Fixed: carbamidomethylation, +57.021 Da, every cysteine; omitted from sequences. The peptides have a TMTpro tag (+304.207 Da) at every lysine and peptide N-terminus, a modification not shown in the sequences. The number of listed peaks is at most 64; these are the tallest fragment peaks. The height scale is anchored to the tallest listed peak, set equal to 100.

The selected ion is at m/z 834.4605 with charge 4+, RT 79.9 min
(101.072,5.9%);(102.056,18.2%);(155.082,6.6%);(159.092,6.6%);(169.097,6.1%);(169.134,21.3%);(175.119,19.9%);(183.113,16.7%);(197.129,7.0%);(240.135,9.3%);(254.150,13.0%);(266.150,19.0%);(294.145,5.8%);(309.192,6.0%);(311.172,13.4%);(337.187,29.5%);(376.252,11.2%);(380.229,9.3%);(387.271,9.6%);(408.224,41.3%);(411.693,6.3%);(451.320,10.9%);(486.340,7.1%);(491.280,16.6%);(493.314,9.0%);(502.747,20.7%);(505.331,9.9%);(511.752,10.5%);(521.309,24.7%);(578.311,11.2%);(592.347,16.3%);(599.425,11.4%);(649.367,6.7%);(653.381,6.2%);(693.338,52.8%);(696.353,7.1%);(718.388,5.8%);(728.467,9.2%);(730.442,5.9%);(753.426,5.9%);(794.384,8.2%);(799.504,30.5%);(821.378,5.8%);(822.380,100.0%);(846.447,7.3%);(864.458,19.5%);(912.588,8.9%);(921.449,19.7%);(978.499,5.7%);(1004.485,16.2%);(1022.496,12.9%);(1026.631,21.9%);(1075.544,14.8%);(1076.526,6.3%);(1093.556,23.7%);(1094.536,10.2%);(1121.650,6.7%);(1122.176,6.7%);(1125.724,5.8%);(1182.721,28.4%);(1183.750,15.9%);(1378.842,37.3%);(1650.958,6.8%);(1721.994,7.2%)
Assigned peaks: imm Q 101.072 | imm E 102.056 | internal-AP 169.097 | internal-PV-28 169.134 | y1 175.119 | internal-PV 197.129 | internal-PAA 240.135 | internal-PVG 254.150 | internal-APP 266.150 | internal-PAAA 311.172 | internal-APPA 337.187 | b1 376.252 | y3 387.271 | internal-PPAAA 408.224 | y4 486.340 | b2 491.280 | internal-PPAAAI 521.309 | b3 578.311 | y5 599.425 | b4 693.338 | y6 728.467 | a5 794.384 | y7 799.504 | b5 822.380 | y8 912.588 | b6 921.449 | b7-18 1004.485 | b7 1022.496 | y9 1026.631 | y23(2+) 1121.650 | y11 1182.721 | y13 1378.842 | y16 1650.958 | y17 1721.994
Interpretation: ADSDEVTAPPAAAIAGSQPVGVNIAELVLVR 0.99
Modified residues: only the fixed ones; Formula: C140[13C]7H245N37[15N]2O48; Theoretical neutral mass: 3333.8105 Da; Intensity explained: 69%; Cleavages seen: 20 of 30; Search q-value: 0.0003; Neutral mass: 3333.813 Da; Order not shown by the fragments: P9-I14, G16-Q18, P19-V20, G21-V22, L29-V30

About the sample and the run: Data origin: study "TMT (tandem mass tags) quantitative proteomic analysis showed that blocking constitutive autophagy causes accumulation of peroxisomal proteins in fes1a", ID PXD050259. Organism of origin: Arabidopsis thaliana. Recorded for this sample: material: seedlings; medium: MS solid medium. The protein sample was treated with trypsin for digestion. Measured on Q Exactive HF (HCD).